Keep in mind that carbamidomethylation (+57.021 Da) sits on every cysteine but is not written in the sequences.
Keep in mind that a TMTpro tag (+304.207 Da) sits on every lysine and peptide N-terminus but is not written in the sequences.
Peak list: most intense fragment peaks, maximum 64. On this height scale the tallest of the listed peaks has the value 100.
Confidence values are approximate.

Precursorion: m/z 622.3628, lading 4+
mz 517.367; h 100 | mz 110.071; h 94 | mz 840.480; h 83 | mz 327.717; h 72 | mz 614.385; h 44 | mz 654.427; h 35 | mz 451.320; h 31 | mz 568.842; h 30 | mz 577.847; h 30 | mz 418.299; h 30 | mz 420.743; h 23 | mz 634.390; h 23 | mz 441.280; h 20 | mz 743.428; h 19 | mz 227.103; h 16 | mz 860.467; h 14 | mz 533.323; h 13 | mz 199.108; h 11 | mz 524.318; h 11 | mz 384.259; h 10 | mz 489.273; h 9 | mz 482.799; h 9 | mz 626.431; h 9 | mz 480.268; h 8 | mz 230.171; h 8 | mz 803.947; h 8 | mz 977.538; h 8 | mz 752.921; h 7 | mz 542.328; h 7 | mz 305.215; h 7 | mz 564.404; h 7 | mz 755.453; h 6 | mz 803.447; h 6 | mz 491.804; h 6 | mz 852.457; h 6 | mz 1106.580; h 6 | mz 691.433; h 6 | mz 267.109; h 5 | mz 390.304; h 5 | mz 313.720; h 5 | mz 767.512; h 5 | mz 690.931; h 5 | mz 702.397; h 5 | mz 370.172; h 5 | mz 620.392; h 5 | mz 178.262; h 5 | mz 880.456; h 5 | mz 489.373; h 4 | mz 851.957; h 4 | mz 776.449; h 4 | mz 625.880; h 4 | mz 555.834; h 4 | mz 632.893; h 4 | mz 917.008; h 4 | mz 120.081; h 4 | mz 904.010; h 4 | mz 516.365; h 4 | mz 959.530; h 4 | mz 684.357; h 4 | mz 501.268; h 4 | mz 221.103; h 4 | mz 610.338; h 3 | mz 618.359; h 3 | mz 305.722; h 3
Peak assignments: y1 at 451.320; y2 at 614.385; y3 at 743.428; y4 at 840.480; y4^2 at 420.743; y5 at 977.538; y5^2 at 489.273; y6 at 1106.580; y7^2 at 610.338; y9^2 at 702.397; y10^2 at 752.921; y11^2 at 803.447; y12^2 at 860.467; y13^2 at 917.008; b1 at 418.299; b2 at 517.367; b3 at 654.427; b3^2 at 327.717; b4 at 767.512; b4^2 at 384.259; b5^2 at 441.280; b6^2 at 491.804; b7^2 at 542.328; b8^2 at 577.847; b9^2 at 634.390; b10^2 at 690.931; b11^2 at 755.453; y5-H2O at 959.530; y5-H2O^2 at 480.268; y12-NH3^2 at 851.957; b6-H2O^2 at 482.799; b7-H2O^2 at 533.323; b8-H2O^2 at 568.842; b9-NH3^2 at 625.880; a1 at 390.304; a2 at 489.373; a3 at 626.431; int PE-CO at 199.108; int PE at 227.103; int EH at 267.109; imm(H) at 110.071; tag ion at 305.215; b10^2+i at 691.433; y11^2+i at 803.947; y12-NH3^2+i at 852.457
Interpretation: LVHINTTALLEHPEYK (99%)
Modifications: only the fixed ones
Elemental formula: C102[13C]14H186N24[15N]4O31
Calculated monoisotopic mass: 2485.4190 Da
Mass error: +1.2 ppm
Intensity explained: 90%
Bond coverage: 15 of 15
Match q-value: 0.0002
Protein match: FAST kinase domain-containing protein 4 (Tbrg4, Q91YM4)
Measured neutral mass: 2485.422 Da

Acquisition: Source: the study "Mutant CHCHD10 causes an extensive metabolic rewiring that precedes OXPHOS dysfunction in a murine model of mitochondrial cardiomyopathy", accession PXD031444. Sample origin: Mus musculus. Digest: trypsin. Fragment spectra were generated by HCD and measured on Orbitrap Fusion Lumos.